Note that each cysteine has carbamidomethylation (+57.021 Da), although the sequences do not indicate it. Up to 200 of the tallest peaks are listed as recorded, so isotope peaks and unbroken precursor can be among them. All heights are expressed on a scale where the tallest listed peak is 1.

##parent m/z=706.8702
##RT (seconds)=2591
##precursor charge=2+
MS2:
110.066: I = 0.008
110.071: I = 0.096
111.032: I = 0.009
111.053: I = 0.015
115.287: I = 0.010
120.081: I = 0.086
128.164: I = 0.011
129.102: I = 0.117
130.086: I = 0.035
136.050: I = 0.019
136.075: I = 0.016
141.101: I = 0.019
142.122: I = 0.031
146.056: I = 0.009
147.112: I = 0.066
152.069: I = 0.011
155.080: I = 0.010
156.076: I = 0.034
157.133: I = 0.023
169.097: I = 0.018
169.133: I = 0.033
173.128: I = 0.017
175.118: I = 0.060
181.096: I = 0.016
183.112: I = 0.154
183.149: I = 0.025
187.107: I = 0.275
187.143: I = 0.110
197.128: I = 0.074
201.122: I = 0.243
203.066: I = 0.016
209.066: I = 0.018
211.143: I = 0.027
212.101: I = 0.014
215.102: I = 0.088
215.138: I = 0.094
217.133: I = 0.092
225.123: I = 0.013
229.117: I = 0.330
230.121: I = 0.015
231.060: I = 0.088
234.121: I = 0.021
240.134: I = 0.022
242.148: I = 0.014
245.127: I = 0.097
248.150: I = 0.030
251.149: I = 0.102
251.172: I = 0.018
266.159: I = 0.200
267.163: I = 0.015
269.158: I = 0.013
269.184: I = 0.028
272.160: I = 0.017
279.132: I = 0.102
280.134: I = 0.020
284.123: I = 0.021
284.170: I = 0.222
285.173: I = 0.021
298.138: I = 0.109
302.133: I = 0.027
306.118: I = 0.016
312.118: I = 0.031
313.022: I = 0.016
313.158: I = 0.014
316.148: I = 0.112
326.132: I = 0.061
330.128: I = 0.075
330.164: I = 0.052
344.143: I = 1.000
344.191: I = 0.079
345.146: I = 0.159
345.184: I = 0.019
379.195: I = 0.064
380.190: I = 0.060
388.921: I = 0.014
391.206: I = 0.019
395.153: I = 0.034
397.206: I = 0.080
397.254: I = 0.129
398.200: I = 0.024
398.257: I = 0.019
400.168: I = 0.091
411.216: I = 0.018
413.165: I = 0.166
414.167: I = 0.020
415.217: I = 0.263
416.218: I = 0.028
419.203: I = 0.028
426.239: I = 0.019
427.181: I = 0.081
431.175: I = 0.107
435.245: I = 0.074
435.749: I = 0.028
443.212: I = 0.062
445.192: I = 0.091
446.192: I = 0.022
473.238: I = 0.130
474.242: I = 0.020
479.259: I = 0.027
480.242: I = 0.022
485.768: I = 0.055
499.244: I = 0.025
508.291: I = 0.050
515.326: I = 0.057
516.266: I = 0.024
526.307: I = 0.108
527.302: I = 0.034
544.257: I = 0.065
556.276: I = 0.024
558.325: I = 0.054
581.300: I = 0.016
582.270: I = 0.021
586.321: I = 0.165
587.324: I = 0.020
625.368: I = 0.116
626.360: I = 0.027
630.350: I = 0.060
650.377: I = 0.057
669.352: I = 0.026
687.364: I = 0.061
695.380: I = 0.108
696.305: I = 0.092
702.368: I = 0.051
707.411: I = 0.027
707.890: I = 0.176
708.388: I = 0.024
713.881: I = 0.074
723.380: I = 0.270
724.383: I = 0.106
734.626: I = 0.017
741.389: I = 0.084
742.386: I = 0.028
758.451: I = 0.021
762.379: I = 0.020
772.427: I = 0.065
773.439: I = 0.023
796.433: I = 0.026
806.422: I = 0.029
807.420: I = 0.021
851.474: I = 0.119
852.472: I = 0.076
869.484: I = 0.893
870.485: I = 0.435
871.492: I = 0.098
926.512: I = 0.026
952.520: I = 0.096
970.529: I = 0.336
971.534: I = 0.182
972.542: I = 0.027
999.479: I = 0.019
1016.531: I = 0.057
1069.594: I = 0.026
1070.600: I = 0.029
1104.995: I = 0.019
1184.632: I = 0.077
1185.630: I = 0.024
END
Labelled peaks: 147.11 [y1], 284.17 [y2], 397.25 [y3], 625.37 [y5], 772.43 [y6], 869.48 [y7], 435.25 [y7^2+], 970.53 [y8], 485.77 [y8^2+], 1069.59 [y9], 1184.63 [y10], 229.12 [b2], 344.14 [b3], 443.21 [b4], 544.26 [b5], 129.10 [y1-18], 130.09 [y1-17], 266.16 [y2-18], 508.29 [y4-18], 851.47 [y7-18], 426.24 [y7-18^2+], 952.52 [y8-18], 326.13 [b3-18], 201.12 [a2], 316.15 [a3], 415.22 [a4], 516.27 [a5], 187.11 [internal-DV-28], 203.07 [internal-DD-28], 215.10 [internal-DV], 217.13 [internal-PF-28], 231.06 [internal-DD], 245.13 [internal-PF], 251.15 [internal-LH], 330.13 [internal-DDV], 380.19 [internal-ELH], 431.18 [internal-DDVT], 473.24 [internal-PFVE], 479.26 [internal-VELH], 586.32 [internal-PFVEL], 723.38 [internal-PFVELH], 110.07 [immonium H], 120.08 [immonium F], 230.12 [b2 13C], 267.16 [y2-18 13C], 285.17 [y2 13C], 345.15 [b3 13C], 398.26 [y3 13C], 416.22 [a4 13C], 435.75 [y7^2+ 13C], 474.24 [internal-PFVE 13C], 587.32 [internal-PFVEL 13C], 724.38 [internal-PFVELH 13C], 852.47 [y7-18 13C], 870.49 [y7 13C], 871.49 [y7 13C2], 971.53 [y8 13C], 972.54 [y8 13C2], 1070.60 [y9 13C], 1185.63 [y10 13C]
Proposed peptide: LDDVTPFVELHK
P(correct): 99%
Mods: none | Matched intensity: 67% | Bond coverage: 9 of 11 | From protein: Isopentenyl-diphosphate delta-isomerase 2 (IDI2, Q9BXS1) | Neutral mass: 1411.726 Da | Order not shown by the fragments: L1-D2, V8-E9

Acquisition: Sampled organism(s): Homo sapiens. MS/MS fragmentation: HCD.